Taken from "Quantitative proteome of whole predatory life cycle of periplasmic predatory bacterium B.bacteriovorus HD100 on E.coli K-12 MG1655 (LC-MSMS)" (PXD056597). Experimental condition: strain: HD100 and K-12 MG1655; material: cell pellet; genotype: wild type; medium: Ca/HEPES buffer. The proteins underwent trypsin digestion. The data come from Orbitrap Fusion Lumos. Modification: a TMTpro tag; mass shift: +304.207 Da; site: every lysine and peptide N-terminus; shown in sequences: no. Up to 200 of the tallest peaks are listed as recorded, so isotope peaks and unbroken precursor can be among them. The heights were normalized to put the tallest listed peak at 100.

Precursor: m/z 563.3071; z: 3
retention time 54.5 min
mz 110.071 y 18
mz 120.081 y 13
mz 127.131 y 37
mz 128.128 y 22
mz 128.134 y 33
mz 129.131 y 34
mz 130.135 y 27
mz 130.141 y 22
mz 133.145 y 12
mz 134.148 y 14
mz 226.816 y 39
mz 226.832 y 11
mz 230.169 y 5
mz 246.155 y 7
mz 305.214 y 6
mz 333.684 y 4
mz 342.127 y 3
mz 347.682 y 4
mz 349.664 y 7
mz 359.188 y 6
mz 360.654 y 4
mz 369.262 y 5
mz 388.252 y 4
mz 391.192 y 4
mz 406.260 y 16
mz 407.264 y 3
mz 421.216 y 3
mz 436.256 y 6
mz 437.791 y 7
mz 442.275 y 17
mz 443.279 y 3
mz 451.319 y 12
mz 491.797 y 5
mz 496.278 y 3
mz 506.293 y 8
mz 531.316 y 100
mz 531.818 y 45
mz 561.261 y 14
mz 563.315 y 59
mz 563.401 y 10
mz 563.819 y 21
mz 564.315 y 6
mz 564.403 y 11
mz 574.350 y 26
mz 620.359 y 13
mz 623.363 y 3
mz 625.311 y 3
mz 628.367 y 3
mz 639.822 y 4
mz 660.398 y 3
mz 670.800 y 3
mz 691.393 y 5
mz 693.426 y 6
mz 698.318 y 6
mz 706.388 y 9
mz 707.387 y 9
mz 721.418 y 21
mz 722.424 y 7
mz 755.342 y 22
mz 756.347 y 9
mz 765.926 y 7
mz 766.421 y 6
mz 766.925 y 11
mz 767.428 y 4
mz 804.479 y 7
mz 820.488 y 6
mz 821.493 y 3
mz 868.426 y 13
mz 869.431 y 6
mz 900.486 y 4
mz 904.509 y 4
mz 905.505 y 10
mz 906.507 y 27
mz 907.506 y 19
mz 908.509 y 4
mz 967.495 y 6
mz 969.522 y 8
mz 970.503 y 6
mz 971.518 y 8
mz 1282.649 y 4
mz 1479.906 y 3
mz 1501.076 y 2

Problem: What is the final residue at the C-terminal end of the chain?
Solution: Residue: arginine (R).

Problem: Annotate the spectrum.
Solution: 246.155 y2, 561.261 y5, 698.318 y6, 349.664 y6 2+, 755.342 y7, 868.426 y8, 967.495 y9, 1282.649 y12, 406.260 b1, 574.350 b3, 721.418 b4, 820.488 b5, 693.426 a4, 110.071 imm(H), 120.081 imm(F), 305.214 intact tag, 127.131 reporter, 128.128 reporter, 128.134 reporter, 129.131 reporter, 130.135 reporter, 130.141 reporter, 133.145 reporter, 134.148 reporter, 407.264 b1 13C, 722.424 b4 13C, 756.347 y7 13C, 821.493 b5 13C, 869.431 y8 13C

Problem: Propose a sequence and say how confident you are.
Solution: TPAFVIGHGEEAR (confident, 99%)

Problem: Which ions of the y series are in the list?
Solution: y2, y5, y6, y7, y8, y9 and y12.